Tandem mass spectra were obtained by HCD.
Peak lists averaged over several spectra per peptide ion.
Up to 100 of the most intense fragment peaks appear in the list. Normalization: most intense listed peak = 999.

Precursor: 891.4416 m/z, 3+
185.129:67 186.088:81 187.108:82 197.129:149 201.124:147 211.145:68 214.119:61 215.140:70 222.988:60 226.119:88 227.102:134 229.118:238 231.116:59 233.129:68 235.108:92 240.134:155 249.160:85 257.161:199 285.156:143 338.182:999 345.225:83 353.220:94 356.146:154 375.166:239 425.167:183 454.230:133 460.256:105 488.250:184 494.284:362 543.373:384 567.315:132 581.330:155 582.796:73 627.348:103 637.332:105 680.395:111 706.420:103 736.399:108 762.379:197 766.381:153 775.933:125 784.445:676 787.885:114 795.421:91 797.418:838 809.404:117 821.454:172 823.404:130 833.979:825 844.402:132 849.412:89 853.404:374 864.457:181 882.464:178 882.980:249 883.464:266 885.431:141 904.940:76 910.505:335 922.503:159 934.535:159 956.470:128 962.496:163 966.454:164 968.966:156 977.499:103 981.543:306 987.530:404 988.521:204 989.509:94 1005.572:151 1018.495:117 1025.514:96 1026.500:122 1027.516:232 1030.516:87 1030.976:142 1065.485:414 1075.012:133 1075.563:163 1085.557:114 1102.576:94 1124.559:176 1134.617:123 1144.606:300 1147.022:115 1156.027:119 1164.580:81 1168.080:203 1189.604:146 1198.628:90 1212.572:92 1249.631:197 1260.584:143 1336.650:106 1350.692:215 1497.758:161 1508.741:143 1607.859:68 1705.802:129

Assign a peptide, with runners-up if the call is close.
YRDLVDSLINFGDHYQVLADYR
Confidence in the match: secure, 99%

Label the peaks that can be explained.
| m/z | ion |
|---|---|
| 338.18 | y2 |
| 1027.52 | y8 |
| 1168.08 | b20(2+) |
| 762.38 | b6 |
| 864.46 | y7 |
| 962.50 | b8 |
| 1075.56 | b9 |
| 968.97 | b16(2+) |
| 1189.60 | b10 |
| 1508.74 | b13 |
| 885.43 | p-H2O(3+) |
| 823.40 | b14(2+) |
| 1018.50 | b17(2+) |
| 736.40 | y6 |
| 1336.65 | p(2+) |
| 637.33 | y5 |
| 849.41 | b7 |
| 1164.58 | y9 |
| 904.94 | b15(2+) |
| 582.80 | y9(2+) |

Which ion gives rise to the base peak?
m/z 338.182 is y2: the last 2 residues (YR), charge 1+.

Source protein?
Glycogen phosphorylase (glgP, P0AC86), residues 740 to 761.